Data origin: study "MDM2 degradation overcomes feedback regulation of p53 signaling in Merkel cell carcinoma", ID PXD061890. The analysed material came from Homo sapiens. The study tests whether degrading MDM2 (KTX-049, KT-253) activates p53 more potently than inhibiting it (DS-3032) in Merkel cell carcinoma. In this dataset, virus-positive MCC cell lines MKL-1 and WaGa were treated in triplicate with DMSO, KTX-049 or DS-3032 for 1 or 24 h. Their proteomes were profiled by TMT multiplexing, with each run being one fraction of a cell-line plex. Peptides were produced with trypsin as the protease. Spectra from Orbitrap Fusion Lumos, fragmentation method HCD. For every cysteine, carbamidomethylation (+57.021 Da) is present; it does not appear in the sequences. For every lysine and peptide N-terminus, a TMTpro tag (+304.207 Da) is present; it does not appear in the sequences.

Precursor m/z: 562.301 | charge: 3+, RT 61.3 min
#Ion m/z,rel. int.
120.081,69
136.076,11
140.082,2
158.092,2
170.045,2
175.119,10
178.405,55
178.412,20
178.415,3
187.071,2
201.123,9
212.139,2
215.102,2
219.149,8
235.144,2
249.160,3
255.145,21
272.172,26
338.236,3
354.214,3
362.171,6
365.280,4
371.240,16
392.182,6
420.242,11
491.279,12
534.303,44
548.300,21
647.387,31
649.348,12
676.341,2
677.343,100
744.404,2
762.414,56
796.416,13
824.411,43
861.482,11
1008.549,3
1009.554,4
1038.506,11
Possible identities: {"DAGEFVDLYVPR": 0.99}
PTMs: only the fixed ones
Calculated mass: 1683.8793 Da
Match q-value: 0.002
Termini: one end was not made by the enzyme
Fragment assignments: y1 = 175.119; y2 = 272.172; y3 = 371.240; y4 = 534.303; y5 = 647.387; y6 = 762.414; y7 = 861.482; y8 = 1008.549; b1 = 420.242; b2 = 491.279; b3 = 548.300; b4 = 677.343; b5 = 824.411; b7 = 1038.506; y1-NH3 = 158.092; y2-NH3 = 255.145; y3-NH3 = 354.214; y6-H2O = 744.404; a4 = 649.348; a5 = 796.416; internal GE = 187.071; internal VD = 215.102; internal FVD = 362.171; internal DLY = 392.182; immonium F = 120.081; immonium Y = 136.076; y8 M+1 = 1009.554